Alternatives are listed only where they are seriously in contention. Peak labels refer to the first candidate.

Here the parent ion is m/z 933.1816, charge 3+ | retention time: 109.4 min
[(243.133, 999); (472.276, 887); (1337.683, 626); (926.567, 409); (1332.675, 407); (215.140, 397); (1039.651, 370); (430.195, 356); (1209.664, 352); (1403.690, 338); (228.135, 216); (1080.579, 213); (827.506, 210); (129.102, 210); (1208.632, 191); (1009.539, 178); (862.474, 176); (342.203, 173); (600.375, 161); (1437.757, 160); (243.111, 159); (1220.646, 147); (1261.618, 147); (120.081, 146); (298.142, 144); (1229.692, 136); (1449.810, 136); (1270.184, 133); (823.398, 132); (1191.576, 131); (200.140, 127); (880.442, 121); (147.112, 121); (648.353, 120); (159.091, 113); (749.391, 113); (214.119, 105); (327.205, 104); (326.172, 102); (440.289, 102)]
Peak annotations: 147.112 is y1 +K, 472.276 is y4 +PVE, 600.375 is y5 +K, 827.506 is y7 +NL, 926.567 is y8 +V, 1039.651 is y9 +L, 243.133 is b2 +IE, 342.203 is b3 +V, 1261.618 is b10, 1332.675 is b11 +A, 1403.690 is b12 +A, 823.398 is b14^2 +QN, 129.102 is y1-H2O, 215.140 is a2, 200.140 is NL-CO internal, 214.119 is VN internal, 228.135 is NL internal, 243.111 is QN internal, 326.172 is PVE internal, 327.205 is LVN internal, 440.289 is NLLV internal, 120.081 is Imm-F, 159.091 is Imm-W
Proposed sequence: IEVFDSLRDWAAQNLLVNLKPVEK
Match confidence: very high
Could also be: none found
PTMs: none
Formula: C128H205N33O37
Monoisotopic mass: 2796.5174 Da
Explained intensity: 64%
Backbone bonds with an ion: 12 of 23
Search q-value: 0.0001
Neutral mass: 2796.523 Da
Order taken from the database: I1-E2, F4-W10, Q13-N14, N18-L19, P21-E23

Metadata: Source organism: Solanum lycopersicum. Sample details: strain: Micro-Tom; material: stamens from 10 mm floral buds. Protease for the digest: trypsin. Source instrument: Q Exactive.